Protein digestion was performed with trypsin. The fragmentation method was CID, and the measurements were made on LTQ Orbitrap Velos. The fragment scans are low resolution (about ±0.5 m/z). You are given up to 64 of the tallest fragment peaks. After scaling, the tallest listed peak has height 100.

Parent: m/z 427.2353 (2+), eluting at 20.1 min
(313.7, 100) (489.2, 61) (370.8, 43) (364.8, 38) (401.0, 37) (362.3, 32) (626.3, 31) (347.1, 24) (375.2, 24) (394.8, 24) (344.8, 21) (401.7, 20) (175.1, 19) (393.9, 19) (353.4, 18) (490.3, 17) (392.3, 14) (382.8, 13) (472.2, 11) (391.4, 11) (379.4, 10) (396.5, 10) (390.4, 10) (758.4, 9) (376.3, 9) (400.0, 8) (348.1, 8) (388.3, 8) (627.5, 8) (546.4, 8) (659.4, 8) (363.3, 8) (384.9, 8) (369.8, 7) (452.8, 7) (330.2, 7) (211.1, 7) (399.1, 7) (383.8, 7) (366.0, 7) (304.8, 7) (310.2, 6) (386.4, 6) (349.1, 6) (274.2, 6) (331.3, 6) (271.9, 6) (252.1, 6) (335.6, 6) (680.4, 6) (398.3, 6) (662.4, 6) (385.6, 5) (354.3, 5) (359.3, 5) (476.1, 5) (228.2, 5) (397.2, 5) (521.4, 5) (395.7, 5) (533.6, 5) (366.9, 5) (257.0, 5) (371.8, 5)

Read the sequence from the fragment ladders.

Neutral mass 852.456 Da (precursor m/z 427.2353, 2+).

Start at 19.018 (water plus a proton) and follow the y series from the C-terminus:
y1 175.1: +156.1 = R
y2 274.2: +99.1 = V
y3 375.2: +101.0 = T
y4 489.2: +114.0 = N
y5 626.3: +137.1 = H
From the end of the y ladder to the whole peptide (MH+): 227.2 = a gap that fits A + R, or K/Q + V, or L/I + N (order open)

Together the steps give [gap 227.2]HNTVR, with each open stretch written as its mass.

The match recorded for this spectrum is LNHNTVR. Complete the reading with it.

LN accounts for the 227.2 gap (calc. 227.127).
Its calculated mass is 852.457 Da, and the precursor gives 852.456.

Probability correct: 99%
Marked peaks: y(5) 2+ = 313.7 | y(4) = 489.2 | y(6) 2+ = 370.8 | y(5) = 626.3 | b(3)-H2O = 347.1 | y(3) = 375.2 | y(1) = 175.1 | y(4) isotope = 490.3 | y(4)-NH3 = 472.2 | y(3) isotope = 376.3 | y(5) isotope = 627.5 | b(2)-NH3 = 211.1 | y(2) = 274.2 | b(6)-NH3 = 662.4 | b(2) = 228.2